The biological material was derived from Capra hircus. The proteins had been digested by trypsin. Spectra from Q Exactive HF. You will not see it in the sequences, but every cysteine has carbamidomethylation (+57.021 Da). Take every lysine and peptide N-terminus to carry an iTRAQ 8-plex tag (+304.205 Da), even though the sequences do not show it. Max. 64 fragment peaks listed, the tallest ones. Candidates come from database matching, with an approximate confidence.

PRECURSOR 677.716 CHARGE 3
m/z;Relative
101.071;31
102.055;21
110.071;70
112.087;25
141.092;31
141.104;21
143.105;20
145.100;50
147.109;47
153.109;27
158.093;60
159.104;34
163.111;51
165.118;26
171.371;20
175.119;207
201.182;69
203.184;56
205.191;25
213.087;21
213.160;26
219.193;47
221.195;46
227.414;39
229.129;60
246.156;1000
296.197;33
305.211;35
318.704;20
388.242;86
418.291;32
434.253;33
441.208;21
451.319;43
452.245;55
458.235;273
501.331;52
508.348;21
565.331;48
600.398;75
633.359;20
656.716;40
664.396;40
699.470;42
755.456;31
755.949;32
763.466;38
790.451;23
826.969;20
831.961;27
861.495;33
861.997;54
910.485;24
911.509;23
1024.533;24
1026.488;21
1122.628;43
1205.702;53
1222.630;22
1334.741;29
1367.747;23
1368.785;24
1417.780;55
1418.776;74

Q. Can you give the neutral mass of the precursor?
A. The value is 2030.126 Da, the product of (m/z − 1.00728) and 3.

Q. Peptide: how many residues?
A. The peptide has 15 residues.

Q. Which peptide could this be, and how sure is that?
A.
#1 M(+15.99)LVVLLQANRDPDAR [very high]

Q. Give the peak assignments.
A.
  101.071 imm(Q)
  112.087 imm(R-NH3)
  158.093 y1-NH3+
  175.119 y1+
  213.087 int DP
  213.160 int LV
  229.129 y2-NH3+
  246.156 y2+
  305.211 whole tag
  441.208 y4-NH3+
  452.245 b1+
  458.235 y4+
  501.331 b2-CH4SO+
  565.331 b2+
  600.398 b3-CH4SO+
  664.396 b3+
  699.470 b4-CH4SO+
  763.466 b4+
  790.451 y14++
  826.969 b12-H2O++
  1367.747 y12+

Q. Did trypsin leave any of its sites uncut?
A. After R10; 1 in total.

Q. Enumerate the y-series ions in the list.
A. y1, y2, y4, y12 and y14.